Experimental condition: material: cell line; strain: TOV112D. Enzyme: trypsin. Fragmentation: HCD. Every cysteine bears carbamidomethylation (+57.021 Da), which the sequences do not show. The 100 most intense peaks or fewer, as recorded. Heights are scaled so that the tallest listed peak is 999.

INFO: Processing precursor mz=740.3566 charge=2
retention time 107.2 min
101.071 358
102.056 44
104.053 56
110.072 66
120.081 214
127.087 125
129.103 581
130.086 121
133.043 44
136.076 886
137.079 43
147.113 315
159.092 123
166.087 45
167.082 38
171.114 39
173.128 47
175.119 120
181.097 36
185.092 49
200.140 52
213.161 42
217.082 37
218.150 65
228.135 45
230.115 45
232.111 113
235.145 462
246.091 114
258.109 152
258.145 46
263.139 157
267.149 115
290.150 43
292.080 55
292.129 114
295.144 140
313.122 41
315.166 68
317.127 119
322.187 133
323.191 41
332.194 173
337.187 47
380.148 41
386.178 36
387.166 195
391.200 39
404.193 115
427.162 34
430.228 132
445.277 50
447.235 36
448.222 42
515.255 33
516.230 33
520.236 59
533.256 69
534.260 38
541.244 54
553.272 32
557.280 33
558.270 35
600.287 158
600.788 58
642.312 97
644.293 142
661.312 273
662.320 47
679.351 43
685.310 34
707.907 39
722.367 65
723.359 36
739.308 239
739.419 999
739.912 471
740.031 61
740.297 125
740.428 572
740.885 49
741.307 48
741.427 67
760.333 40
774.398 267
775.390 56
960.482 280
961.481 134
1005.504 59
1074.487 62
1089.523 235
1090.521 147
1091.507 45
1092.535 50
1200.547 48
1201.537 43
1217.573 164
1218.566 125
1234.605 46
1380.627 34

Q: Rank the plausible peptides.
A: VYQEWIQQEEK
Chance of being right: 0.90

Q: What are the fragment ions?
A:
147.113  y1
533.256  y4
661.312  y5
774.398  y6
960.482  y7
1089.523  y8
1217.573  y9
1380.627  y10
263.139  b2
391.200  b3
520.236  b4
129.103  y1-H2O
130.086  y1-NH3
258.145  y2-H2O
515.255  y4-H2O
516.230  y4-NH3
644.293  y5-NH3
1200.547  y9-NH3
600.287  y9-H2O²⁺
235.145  a2
230.115  internal QE-CO
258.109  internal QE
292.129  internal YQ
101.071  imm Q
102.056  imm E
136.076  imm Y
159.092  imm W
137.079  imm Y iso1
534.260  y4 iso1
600.788  y9-H2O²⁺ iso1
662.320  y5 iso1
961.481  y7 iso1
1090.521  y8 iso1
1218.566  y9 iso1

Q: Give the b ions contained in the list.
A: b2, b3 and b4.